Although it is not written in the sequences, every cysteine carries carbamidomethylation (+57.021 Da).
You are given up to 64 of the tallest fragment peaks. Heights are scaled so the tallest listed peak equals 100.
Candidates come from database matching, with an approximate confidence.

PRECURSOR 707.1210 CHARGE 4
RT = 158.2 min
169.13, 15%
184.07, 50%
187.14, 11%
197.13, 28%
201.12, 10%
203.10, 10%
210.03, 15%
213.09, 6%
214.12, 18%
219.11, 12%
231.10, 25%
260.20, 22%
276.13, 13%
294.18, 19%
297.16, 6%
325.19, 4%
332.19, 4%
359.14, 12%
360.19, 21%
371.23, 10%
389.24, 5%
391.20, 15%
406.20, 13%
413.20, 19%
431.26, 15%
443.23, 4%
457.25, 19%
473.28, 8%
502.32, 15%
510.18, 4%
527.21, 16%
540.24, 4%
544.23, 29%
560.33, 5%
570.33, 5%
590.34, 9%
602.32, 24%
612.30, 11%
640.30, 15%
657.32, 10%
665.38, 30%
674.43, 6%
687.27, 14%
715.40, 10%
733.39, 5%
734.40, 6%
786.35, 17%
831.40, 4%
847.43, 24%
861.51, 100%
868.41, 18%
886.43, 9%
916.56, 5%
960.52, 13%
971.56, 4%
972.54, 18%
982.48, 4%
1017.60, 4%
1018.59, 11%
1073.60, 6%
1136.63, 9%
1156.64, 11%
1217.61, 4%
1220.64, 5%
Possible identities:
  LSDNNIQTIFAITEEFQPVYLELK - strong, 90%
Calculated monoisotopic mass: 2824.4535 Da; Precursor error: +0.5 ppm; Share of listed intensity explained: 47%; Bonds covered: 11 of 23; Source protein: Integrin beta (ITB1, C0HBK5); Position in protein: 326-349; Organism: Salmo salar; Neutral mass: 2824.455 Da; Stretches of unproven order: L1-S2, D3-N5, Q7-T8, I9-A11, I12-E15, F16-Q17, P18-V19, L23-K24
Peak labels:
260.20	y(2)
389.24	y(3)
502.32	y(4)
665.38	y(5)
861.51	y(7)
431.26	y(7) 2+
1136.63	y(9)
201.12	b(2)
544.23	b(5)
657.32	b(6)
886.43	b(8)
1217.61	b(11)
371.23	y(3)-H2O
971.56	y(8)-H2O
972.54	y(8)-NH3
527.21	b(5)-NH3
640.30	b(6)-NH3
868.41	b(8)-H2O
982.48	b(9)-NH3
325.19	int QPV
332.19	int IFA
360.19	int PVY
406.20	int YLE
602.32	int PVYLE
715.40	int PVYLEL

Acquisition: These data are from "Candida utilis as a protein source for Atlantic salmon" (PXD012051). The sample derives from Salmo salar. The sample: material: blood plasma. Digestion of the proteins employed trypsin. The instrument used was Q Exactive.